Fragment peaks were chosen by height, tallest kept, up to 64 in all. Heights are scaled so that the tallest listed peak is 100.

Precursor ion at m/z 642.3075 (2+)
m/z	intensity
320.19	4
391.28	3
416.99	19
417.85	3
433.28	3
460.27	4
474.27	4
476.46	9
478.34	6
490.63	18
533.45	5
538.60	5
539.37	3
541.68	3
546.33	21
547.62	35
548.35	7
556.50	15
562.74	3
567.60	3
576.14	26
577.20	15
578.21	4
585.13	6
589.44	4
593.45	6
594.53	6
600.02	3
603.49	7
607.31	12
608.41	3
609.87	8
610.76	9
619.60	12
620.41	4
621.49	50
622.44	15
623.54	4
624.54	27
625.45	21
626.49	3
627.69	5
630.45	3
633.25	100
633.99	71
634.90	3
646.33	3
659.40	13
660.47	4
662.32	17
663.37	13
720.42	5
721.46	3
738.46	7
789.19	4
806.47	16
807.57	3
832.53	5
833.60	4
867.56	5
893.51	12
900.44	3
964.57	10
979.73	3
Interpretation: ATM(+15.99)ASFIENQR
Posterior probability: 99%
Molecular formula: C53H86N16O19S | Cleavages seen: 7 of 10 | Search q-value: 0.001 | Protein: Cytochrome C assembly protein (resA, A0AAX3H3J2) | Taxon: Clostridioides difficile
What each peak is:
320.19	4	b3
391.28	3	b4
416.99	19	n/a
417.85	3	n/a
433.28	3	n/a
460.27	4	b5-H2O
474.27	4	n/a
476.46	9	n/a
478.34	6	b5
490.63	18	n/a
533.45	5	n/a
538.60	5	n/a
539.37	3	n/a
541.68	3	n/a
546.33	21	y4
547.62	35	n/a
548.35	7	n/a
556.50	15	y9^2
562.74	3	n/a
567.60	3	n/a
576.14	26	n/a
577.20	15	n/a
578.21	4	n/a
585.13	6	n/a
589.44	4	n/a
593.45	6	n/a
594.53	6	n/a
600.02	3	n/a
603.49	7	n/a
607.31	12	b6-H2O
608.41	3	b6-H2O iso1
609.87	8	n/a
610.76	9	n/a
619.60	12	n/a
620.41	4	n/a
621.49	50	n/a
622.44	15	n/a
623.54	4	n/a
624.54	27	n/a
625.45	21	n/a
626.49	3	n/a
627.69	5	n/a
630.45	3	n/a
633.25	100	parent-H2O^2
633.99	71	n/a
634.90	3	n/a
646.33	3	n/a
659.40	13	y5
660.47	4	y5 iso1
662.32	17	n/a
663.37	13	n/a
720.42	5	b7-H2O
721.46	3	b7-H2O iso1
738.46	7	b7
789.19	4	n/a
806.47	16	y6
807.57	3	y6 iso1
832.53	5	n/a
833.60	4	n/a
867.56	5	b8
893.51	12	y7
900.44	3	n/a
964.57	10	y8
979.73	3	n/a

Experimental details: Organism of origin: Clostridioides difficile 050-P50-2011. Experimental condition: material: cells (cytoplasmic proteome); genotype: wild type; treatment: low iron; dose: 0.2 µM iron; time: exponential growth phase; medium: Clostridium difficile minimal medium (CDMM). Cleaved with trypsin. Peptides were fragmented with CID and the spectra were recorded on LTQ Orbitrap Elite. Fragments were measured at unit resolution, so match them within 0.5 m/z.